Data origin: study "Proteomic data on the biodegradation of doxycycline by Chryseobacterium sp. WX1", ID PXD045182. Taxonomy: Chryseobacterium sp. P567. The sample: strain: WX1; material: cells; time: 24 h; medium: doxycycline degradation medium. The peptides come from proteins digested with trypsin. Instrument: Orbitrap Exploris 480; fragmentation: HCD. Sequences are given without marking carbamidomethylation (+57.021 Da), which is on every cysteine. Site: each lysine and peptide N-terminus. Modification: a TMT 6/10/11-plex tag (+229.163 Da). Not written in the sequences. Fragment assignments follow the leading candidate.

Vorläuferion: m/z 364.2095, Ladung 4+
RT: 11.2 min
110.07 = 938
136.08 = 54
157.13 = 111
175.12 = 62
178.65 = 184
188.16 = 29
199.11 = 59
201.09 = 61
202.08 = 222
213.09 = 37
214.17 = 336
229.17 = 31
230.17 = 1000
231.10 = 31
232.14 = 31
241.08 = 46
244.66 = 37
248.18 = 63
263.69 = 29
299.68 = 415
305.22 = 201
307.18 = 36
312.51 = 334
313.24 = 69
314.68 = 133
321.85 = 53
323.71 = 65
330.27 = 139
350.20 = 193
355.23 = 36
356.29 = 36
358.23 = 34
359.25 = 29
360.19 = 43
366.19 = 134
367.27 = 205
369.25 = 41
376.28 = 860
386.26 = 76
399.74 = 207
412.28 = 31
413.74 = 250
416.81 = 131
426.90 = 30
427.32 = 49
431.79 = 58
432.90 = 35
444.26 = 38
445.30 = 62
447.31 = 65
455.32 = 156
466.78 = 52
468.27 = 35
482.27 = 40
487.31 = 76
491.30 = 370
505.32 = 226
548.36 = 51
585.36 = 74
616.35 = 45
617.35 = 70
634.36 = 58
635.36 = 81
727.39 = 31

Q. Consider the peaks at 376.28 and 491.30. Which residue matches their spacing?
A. A difference of 115.02 is observed; it matches aspartate (D), residue mass 115.03.

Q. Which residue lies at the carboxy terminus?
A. K, lysine.

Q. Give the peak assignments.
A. 110.07 [imm H]; 230.17 [whole tag]; 299.68 [b3++]; 314.68 [y3++]; 321.85 [b6+++]; 359.25 [y1-NH3]; 360.19 [b7+++]; 376.28 [y1]; 413.74 [b5++]; 482.27 [b6++]; 491.30 [y2]; 727.39 [b4]

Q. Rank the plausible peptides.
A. RPDEVHDK
Match confidence: confident, 98%

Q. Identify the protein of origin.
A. Large ribosomal subunit assembly factor BipA (typA, A0A411DHI4, Chryseobacterium indologenes), residues 135 to 142.

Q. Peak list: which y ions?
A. y1, y2 and y3.

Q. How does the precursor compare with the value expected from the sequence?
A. Expected m/z 364.2095; deviation -0.1 ppm.

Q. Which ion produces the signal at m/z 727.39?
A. The peak at m/z 727.39 is the ion b4, which here means the first 4 residues (RPDE), charge 1+.